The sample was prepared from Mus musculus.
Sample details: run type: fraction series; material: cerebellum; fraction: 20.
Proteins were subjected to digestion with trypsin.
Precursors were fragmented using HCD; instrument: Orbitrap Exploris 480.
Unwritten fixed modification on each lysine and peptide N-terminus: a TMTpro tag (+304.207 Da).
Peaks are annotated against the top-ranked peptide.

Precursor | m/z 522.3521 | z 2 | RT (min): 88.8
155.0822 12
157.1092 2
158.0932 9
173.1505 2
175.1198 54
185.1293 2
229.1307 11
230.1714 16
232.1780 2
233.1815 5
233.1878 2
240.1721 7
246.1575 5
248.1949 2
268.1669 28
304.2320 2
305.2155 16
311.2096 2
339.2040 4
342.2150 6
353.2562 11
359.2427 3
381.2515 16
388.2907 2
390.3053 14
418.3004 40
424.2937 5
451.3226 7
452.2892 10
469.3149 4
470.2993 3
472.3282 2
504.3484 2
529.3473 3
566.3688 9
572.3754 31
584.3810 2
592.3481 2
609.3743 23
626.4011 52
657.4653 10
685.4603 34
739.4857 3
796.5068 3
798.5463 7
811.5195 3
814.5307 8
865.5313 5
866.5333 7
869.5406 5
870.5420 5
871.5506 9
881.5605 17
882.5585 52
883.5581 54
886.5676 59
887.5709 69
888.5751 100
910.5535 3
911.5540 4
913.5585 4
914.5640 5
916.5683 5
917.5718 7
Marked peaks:
  175.1198 y(1)+ +R
  246.1575 y(2)+ +A
  359.2427 y(3)+ +I
  472.3282 y(4)+ +I
  529.3473 y(5)+ +G
  626.4011 y(6)+ +P
  418.3004 b(1)+ +L
  572.3754 b(3)+ +PG
  685.4603 b(4)+ +I
  798.5463 b(5)+ +I
  157.1092 y(1)-H2O+
  158.0932 y(1)-NH3+
  229.1307 y(2)-NH3+
  342.2150 y(3)-NH3+
  609.3743 y(6)-NH3+
  390.3053 a(1)+
  657.4653 a(4)+
  268.1669 internal-PGI
  381.2515 internal-PGII
  452.2892 internal-PGIIA
  305.2155 whole tag
Proposed peptide: LPGIIAR
Chance of being right: 50%
Alternative assignments: LPGILAR (50%)
Mass alone cannot separate the I and L versions.
Measured neutral mass: 1042.690 Da